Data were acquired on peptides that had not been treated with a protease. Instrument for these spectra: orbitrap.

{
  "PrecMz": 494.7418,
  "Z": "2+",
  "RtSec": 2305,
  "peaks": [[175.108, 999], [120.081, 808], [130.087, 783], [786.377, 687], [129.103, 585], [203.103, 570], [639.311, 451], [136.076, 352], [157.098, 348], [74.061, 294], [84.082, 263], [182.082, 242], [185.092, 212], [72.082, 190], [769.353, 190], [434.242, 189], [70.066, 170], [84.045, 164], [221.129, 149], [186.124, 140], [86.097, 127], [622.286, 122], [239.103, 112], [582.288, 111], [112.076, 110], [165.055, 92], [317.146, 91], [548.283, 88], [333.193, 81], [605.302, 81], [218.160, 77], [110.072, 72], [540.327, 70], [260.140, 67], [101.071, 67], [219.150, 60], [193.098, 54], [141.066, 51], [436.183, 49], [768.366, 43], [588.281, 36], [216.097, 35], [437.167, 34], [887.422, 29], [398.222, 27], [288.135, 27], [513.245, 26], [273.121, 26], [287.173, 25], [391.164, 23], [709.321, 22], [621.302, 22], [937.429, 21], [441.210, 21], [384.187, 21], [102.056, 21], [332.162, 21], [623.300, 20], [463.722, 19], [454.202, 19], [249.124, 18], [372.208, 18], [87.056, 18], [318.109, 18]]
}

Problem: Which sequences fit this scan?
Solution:
1) TTFGKTNGY 99%

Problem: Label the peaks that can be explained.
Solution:
- 175.108: a2
- 120.081: imm F
- 786.377: y7
- 203.103: b2
- 639.311: y6
- 136.076: imm Y
- 74.061: a1
- 84.082: imm K-NH3
- 182.082: y1
- 185.092: b2-H2O
- 769.353: y7-NH3
- 434.242: internal-TFGK
- 221.129: internal-TF-CO
- 186.124: internal-GK
- 622.286: y6-NH3
- 239.103: y2
- 582.288: y5
- 333.193: internal-FGK
- 436.183: y4-H2O
- 768.366: y7-H2O
- 216.097: internal-TN
- 437.167: y4-NH3
- 887.422: y8
- 273.121: internal-TNG
- 287.173: internal-GKT
- 621.302: y6-H2O
- 332.162: b3-H2O
- 249.124: internal-TF
- 87.056: imm N

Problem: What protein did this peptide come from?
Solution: Receptor-type tyrosine-protein phosphatase eta (PTPRJ, Q12913), residues 1327 to 1335.

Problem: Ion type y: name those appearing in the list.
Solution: y1, y2, y5, y6, y7 and y8.